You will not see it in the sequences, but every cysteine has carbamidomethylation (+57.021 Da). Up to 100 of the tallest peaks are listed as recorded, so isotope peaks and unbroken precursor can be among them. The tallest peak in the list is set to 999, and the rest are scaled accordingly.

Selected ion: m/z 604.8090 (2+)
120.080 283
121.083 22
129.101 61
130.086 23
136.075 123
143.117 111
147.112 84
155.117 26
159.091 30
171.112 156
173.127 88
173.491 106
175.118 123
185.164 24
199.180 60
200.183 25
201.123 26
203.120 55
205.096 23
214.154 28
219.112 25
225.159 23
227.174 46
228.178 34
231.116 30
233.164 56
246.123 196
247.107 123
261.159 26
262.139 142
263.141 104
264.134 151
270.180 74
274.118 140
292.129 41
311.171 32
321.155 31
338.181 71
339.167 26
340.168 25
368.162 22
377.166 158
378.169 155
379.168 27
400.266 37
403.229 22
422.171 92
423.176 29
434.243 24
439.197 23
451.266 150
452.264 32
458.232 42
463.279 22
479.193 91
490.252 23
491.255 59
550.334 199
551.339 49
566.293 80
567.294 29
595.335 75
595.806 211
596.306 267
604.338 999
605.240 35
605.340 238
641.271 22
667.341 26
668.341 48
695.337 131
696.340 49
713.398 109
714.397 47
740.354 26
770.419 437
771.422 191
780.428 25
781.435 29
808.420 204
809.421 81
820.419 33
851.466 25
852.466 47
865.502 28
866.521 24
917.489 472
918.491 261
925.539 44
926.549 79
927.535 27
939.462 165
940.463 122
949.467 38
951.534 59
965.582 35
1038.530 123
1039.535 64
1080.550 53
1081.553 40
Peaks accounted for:
y1 175.118
y2 338.181
y3 451.266
y4 550.334
y5 713.398
y6 770.419
y7 917.489
y8 1080.550
b2 292.129
b3 439.197
y2-NH3 321.155
y3-NH3 434.243
b2-H2O 274.118
b3-NH3 422.171
b4-NH3 479.193
b5-H2O 641.271
a2 264.134
parent-H2O 2+ 595.806
int(FG) 205.096
int(YFG) 368.162
immonium F 120.080
immonium Y 136.075
immonium F isotope 121.083
b3-NH3 isotope 423.176
y4 isotope 551.339
parent-H2O 2+ isotope 596.306
y5 isotope 714.397
y6 isotope 771.422
y7 isotope 918.491
y8 isotope 1081.553
Candidate peptides:
1. QYFGYVLYR (secure, 99%)
Modifications: none | Formula: C60H81N13O14 | Monoisotopic mass: 1207.6026 Da | Mass error: +0.7 ppm | Explained intensity: 41% | Bonds covered: 8 of 8 | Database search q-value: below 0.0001 | Precursor neutral mass: 1207.603 Da | Residues whose order the peaks leave open: none

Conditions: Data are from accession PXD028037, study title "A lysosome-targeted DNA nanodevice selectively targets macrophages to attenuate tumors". Sample species: Mus musculus. The digest was prepared with trypsin. The instrument in this experiment was Orbitrap Fusion Lumos; ions were fragmented by HCD.